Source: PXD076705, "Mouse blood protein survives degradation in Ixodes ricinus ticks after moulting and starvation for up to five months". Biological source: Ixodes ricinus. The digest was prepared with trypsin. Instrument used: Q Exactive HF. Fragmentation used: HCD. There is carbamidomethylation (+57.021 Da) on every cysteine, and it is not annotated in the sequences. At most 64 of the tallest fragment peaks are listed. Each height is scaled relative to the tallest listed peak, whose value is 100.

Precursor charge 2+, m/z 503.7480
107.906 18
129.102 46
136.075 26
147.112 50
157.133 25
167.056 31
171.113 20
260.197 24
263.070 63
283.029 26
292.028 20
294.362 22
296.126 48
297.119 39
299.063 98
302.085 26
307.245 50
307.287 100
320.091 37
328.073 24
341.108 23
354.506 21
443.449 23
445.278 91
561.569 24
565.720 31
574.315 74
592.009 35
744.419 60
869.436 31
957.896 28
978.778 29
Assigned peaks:
147.112  y1
260.197  y2
445.278  y4
574.315  y5
744.419  y7
263.070  b2
320.091  b3
129.102  y1-H2O
302.085  b3-H2O
Peptide: M(+15.99)DGLEGQLK 99%
Modifications: oxidation on M1
Chemical formula: C41H71N11O16S
Share of listed intensity explained: 37%
Bonds covered: 6 of 8
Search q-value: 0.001
Observed mass: 1005.481 Da
Residues the ladder does not order: M1-D2, G6-Q7